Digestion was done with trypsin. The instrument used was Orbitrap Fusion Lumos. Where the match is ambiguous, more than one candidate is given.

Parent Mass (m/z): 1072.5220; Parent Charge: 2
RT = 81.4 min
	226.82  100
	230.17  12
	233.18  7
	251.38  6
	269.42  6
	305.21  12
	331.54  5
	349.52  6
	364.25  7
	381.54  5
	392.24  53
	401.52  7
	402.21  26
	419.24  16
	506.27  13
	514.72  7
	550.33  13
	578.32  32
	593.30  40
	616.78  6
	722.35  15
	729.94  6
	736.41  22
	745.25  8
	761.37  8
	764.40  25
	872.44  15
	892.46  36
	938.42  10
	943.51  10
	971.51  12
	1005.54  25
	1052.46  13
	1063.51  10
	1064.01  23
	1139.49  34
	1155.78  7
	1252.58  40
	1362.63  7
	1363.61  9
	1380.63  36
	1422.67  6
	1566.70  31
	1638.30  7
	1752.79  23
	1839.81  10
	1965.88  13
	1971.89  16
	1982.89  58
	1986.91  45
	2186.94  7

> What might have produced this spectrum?
1. [TMTpro]-SWWQLSNSEESSPFR (99%)

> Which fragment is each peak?
y3 +PFR = 419.24, y4 +S = 506.27, y5 +S = 593.30, y6 +E = 722.35, y8 +SE = 938.42, y9 +N = 1052.46, y10 +S = 1139.49, y11 +L = 1252.58, y12 +Q = 1380.63, y13 +W = 1566.70, y14 +W = 1752.79, b1 +[TMTpro]-S = 392.24, b2 +W = 578.32, b3 +W = 764.40, b4 +Q = 892.46, b5 +L = 1005.54, y3-NH3 = 402.21, y12-H2O = 1362.63, y12-NH3 = 1363.61, a1 = 364.25, a2 = 550.33, a3 = 736.41, parent-H2O++ = 1063.51, parent-NH3++ = 1064.01, intact tag = 305.21

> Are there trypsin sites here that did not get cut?
No missed sites.

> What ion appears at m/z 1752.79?
For m/z 1752.79, the assignment is y14: the last 14 residues (WWQLSNSEESSPFR), charge 1+.